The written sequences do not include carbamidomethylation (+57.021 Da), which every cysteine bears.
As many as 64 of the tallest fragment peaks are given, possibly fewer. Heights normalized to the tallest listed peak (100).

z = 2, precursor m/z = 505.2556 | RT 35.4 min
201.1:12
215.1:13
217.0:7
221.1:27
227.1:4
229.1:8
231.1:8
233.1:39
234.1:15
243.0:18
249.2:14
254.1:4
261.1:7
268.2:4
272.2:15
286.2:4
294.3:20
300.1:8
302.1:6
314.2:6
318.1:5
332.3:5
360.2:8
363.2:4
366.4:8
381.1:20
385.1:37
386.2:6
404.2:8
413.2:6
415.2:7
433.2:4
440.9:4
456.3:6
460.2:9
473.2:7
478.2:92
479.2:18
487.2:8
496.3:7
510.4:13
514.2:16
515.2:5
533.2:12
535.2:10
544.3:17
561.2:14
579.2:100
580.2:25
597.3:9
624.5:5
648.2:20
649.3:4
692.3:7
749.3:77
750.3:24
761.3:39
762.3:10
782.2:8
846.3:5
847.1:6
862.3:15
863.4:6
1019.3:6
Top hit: EMGITPSFK (0.99)
Modified residues: none
Molecular formula: C45H72N10O14S
Intensity explained: 54%
Backbone bonds with an ion: 6 of 8
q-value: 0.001
Organism: Bacillus subtilis
Neutral mass: 1008.497 Da
Ions assigned: y5 = 579.2; y4 = 478.2; y7 = 749.3; a2 = 233.1; y5 13C = 580.2; y7 13C = 750.3; y2 = 294.3; y3 = 381.1; b2-H2O = 243.0; y4 13C = 479.2; b5-H2O = 514.2; y5-H2O = 561.2; y4-H2O = 460.2; b3-H2O = 300.1; p-H2O(2+) = 496.3; b2 = 261.1; y6 = 692.3; b4-H2O = 413.2; b3 = 318.1; b5-H2O 13C = 515.2; y3-H2O = 363.2

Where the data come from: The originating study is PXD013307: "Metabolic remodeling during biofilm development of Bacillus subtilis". The sample was obtained from Bacillus subtilis subsp. subtilis NCIB 3610 = ATCC 6051 = DSM 10. Sample details: strain: NCIB 3610; material: pellicle biofilm cells; time: 32 h. The protease here was trypsin. Fragmented by HCD. MS2 resolution: low (0.5 m/z tolerance).